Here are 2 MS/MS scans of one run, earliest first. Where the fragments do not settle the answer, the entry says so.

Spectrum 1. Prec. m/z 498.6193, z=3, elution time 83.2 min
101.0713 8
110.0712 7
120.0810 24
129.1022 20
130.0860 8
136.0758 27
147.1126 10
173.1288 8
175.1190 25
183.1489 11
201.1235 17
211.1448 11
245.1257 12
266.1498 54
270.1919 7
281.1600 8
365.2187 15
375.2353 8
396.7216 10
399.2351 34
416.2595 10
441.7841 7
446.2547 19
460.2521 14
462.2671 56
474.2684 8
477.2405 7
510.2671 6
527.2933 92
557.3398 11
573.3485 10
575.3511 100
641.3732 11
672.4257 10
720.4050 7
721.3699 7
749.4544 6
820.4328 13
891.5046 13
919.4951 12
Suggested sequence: RLEQPN[Ammonia-loss]VVISLSR
Conf.: 0.70
Next best: none
Precursor neutral mass: 1492.836 Da
Interpreted peaks:
101.0713 8 imm. Q
110.0712 7 ?
120.0810 24 ?
129.1022 20 ?
130.0860 8 ?
136.0758 27 ?
147.1126 10 ?
173.1288 8 IS-CO internal
175.1190 25 y1
183.1489 11 ?
201.1235 17 IS internal
211.1448 11 ?
245.1257 12 y2-NH3
266.1498 54 ?
270.1919 7 b2
281.1600 8 ?
365.2187 15 ?
375.2353 8 y3
396.7216 10 ?
399.2351 34 b3
416.2595 10 ?
441.7841 7 ?
446.2547 19 ?
460.2521 14 b8++
462.2671 56 y4
474.2684 8 ?
477.2405 7 ?
510.2671 6 b4-NH3
527.2933 92 b4
557.3398 11 y5-H2O
573.3485 10 ?
575.3511 100 y5
641.3732 11 ?
672.4257 10 ?
720.4050 7 ?
721.3699 7 b6
749.4544 6 ?
820.4328 13 b7
891.5046 13 a8
919.4951 12 b8

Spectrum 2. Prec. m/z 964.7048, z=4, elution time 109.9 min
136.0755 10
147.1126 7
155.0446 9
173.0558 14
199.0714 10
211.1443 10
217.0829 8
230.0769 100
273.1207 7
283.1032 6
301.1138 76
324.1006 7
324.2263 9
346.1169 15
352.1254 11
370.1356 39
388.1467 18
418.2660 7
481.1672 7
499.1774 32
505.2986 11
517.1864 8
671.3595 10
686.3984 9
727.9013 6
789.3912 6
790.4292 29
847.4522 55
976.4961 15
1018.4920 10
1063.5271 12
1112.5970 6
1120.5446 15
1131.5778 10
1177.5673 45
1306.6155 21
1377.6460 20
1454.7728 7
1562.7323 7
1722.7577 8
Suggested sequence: [Formyl]-SGGASEPLLPHQPSLETQLYC[Carbamidomethyl]GQAEGGSEGPSTSGTLK
Conf.: 0.40
Next best: none
Precursor neutral mass: 3854.790 Da
Interpreted peaks:
136.0755 10 imm. Y
147.1126 7 y1
155.0446 9 b2-H2O
173.0558 14 b2
199.0714 10 SE-H2O internal
211.1443 10 PL internal
217.0829 8 SE internal
230.0769 100 b3
273.1207 7 a4
283.1032 6 b4-H2O
301.1138 76 b4
324.1006 7 YC[Carbamidomethyl] internal
324.2263 9 PLL internal
346.1169 15 C[Carbamidomethyl]GQ internal
352.1254 11 ?
370.1356 39 b5-H2O
388.1467 18 b5
418.2660 7 y4
481.1672 7 ?
499.1774 32 b6-H2O
505.2986 11 y5
517.1864 8 b6
671.3595 10 ?
686.3984 9 PLLPHQ internal
727.9013 6 ?
789.3912 6 ?
790.4292 29 y8
847.4522 55 y9
976.4961 15 y10
1018.4920 10 ?
1063.5271 12 y11
1112.5970 6 ?
1120.5446 15 y12
1131.5778 10 ?
1177.5673 45 y13
1306.6155 21 y14
1377.6460 20 y15
1454.7728 7 ?
1562.7323 7 y17
1722.7577 8 y18

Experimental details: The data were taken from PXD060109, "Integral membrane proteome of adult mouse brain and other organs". The material is from Mus musculus. Protease: trypsin.